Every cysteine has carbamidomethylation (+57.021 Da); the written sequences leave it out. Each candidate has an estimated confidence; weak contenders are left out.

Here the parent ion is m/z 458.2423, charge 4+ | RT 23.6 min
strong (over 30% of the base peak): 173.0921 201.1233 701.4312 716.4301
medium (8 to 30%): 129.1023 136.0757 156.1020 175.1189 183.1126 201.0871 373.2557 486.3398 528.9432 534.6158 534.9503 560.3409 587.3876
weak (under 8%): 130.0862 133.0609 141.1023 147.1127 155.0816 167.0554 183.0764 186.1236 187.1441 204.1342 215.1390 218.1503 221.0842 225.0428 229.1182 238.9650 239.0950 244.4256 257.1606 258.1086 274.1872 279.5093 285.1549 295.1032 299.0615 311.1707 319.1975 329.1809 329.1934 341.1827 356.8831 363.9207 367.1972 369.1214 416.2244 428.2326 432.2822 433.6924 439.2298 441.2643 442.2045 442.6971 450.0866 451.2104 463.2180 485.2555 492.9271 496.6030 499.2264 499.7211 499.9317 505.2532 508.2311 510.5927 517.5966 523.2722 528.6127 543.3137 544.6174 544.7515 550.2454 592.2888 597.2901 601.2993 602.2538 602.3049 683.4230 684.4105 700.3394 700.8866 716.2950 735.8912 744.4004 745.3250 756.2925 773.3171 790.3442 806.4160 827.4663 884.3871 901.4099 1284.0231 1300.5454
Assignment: DINSDRENGKNTLVVR
Match confidence: confident, 99%
Close rivals: n/a
Modifications: none
Molecular formula: C74H128N26O28
Precursor error: +0.5 ppm
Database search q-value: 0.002
Neutral mass: 1828.940 Da
Residues the ladder does not order: D1-I2, D5-K10
Assigned peaks:
mz,ion
175.1189,y1
274.1872,y2
373.2557,y3
486.3398,y4
587.3876,y5
701.4312,y6
700.8866,y12^2
744.4004,y13^2
496.6030,y13^3
534.6158,y14^3
229.1182,b2
257.1606,y2-NH3
683.4230,y6-H2O
684.4105,y6-NH3
735.8912,y13-NH3^2
201.1233,a2
311.1707,internal NTL-H2O
329.1809,internal NTL
534.9503,y14^3+i

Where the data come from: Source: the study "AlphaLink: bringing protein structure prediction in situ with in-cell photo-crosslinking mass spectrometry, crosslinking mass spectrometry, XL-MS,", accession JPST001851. The biological material was derived from Escherichia coli. Escherichia coli K12 cells were grown with the photo-reactive amino acid photo-leucine and UV crosslinked in vivo; the membrane fraction was digested and crosslinked peptides enriched by strong cation exchange and size-exclusion chromatography. The crosslinks serve as distance restraints for AlphaLink, a modified AlphaFold2 that integrates experimental contacts into structure prediction. Recorded for this sample: run type: fraction series; strain: K12; material: cells; treatment: photo-leucine labelling and in-cell UV crosslinking; dose: 0.75 mM photo-leucine; time: 22 h growth; medium: M9 minimal medium with 0.2% glucose; extract: membrane fraction, crosslinked peptides enriched by SCX and SEC; fraction: SCX20_SEC10. For digestion, trypsin was used. The mass spectrometer used for acquisition was Orbitrap Fusion Lumos.